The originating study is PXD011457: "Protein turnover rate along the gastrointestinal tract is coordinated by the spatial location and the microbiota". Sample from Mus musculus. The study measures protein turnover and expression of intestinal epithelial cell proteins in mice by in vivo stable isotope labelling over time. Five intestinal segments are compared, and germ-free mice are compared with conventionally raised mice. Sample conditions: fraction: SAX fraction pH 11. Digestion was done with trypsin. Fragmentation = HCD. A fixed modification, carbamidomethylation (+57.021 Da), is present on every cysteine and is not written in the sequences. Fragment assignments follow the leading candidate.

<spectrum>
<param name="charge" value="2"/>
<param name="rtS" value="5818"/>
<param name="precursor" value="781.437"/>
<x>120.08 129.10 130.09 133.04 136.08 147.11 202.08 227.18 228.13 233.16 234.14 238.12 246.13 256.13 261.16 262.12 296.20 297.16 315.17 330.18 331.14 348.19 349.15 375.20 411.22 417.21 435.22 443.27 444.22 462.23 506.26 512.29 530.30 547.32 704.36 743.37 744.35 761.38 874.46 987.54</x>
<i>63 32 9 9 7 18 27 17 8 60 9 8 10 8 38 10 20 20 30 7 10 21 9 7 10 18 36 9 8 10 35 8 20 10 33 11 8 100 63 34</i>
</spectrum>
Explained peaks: 147.11 y1; 234.14 y2; 348.19 y3; 435.22 y4; 506.26 y5; 704.36 y7; 761.38 y8; 874.46 y9; 987.54 y10; 261.16 b2; 375.20 b3; 462.23 b4; 129.10 y1-H2O; 130.09 y1-NH3; 330.18 y3-H2O; 417.21 y4-H2O; 743.37 y8-H2O; 744.35 y8-NH3; 444.22 b4-H2O; 233.16 a2; 202.08 int(NS); 227.18 int(LL); 238.12 int(GPT-H2O); 256.13 int(GPT); 262.12 int(FN); 297.16 int(NSL-H2O); 315.17 int(NSL); 331.14 int(FNS-H2O); 349.15 int(FNS); 120.08 immonium F
Proposed peptide: LFNSLLLGPTASNSK, probability 99%
Modifications: none
Chemical formula: C70H116N18O22
Theoretical neutral mass: 1560.8512 Da
Matched intensity: 87%
Taxon: Mus musculus
Observed mass: 1560.859 Da
Order not shown by the fragments: L1-F2, P9-T10